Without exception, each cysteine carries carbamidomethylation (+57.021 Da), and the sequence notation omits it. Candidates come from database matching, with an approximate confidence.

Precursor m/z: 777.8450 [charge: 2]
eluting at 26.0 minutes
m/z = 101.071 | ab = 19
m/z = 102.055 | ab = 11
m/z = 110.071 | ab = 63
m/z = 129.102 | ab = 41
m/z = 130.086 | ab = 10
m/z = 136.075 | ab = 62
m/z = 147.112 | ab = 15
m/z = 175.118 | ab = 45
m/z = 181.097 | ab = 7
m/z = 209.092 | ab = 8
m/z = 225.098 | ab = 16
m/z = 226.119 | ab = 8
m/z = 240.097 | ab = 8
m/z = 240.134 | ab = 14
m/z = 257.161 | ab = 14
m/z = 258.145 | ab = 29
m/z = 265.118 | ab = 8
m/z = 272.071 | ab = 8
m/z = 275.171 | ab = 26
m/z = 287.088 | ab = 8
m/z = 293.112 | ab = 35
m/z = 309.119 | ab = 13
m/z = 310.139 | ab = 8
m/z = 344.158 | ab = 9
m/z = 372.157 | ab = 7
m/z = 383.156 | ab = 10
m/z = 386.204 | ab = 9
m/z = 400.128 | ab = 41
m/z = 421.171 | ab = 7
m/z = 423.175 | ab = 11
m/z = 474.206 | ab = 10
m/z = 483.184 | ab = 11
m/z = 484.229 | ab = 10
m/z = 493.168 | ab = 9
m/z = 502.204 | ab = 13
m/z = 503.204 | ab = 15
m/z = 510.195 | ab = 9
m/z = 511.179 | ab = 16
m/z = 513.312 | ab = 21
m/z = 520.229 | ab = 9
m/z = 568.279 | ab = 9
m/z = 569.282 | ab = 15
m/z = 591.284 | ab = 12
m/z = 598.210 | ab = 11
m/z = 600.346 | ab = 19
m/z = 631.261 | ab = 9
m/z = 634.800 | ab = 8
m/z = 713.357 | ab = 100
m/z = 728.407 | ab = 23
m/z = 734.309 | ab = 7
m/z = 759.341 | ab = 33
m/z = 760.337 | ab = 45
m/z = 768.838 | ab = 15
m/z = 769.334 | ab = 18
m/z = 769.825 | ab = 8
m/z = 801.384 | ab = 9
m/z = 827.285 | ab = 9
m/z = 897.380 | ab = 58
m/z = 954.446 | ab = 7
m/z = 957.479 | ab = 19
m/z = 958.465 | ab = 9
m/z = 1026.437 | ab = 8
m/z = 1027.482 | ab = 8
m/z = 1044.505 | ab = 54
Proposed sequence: [+27.9949]-EESHSNDQSPQIR
Reliability: likely, 80%
Measured neutral mass: 1553.675 Da
Interpreted peaks:
- y1 +R, 175.118
- y4 +PQI, 513.312
- y5 +S, 600.346
- y6 +Q, 728.407
- y8 +ND, 957.479
- y9 +S, 1044.505
- y10(2+) +H, 591.284
- y11(2+) +S, 634.800
- b2 +[+27.9949]-EE, 287.088
- b4 +SH, 511.179
- b5 +S, 598.210
- b7 +ND, 827.285
- y9-NH3, 1027.482
- b4-H2O, 493.168
- a4, 483.184
- parent-H2O(2+), 768.838
- parent-NH3(2+), 769.334
- imm. Q, 101.071
- imm. E, 102.055
- imm. H, 110.071

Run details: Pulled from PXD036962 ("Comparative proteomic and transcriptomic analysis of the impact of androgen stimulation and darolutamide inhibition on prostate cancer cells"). The sample originates from Homo sapiens. The proteins underwent trypsin digestion. Instrument: Q Exactive Plus; fragmentation: HCD.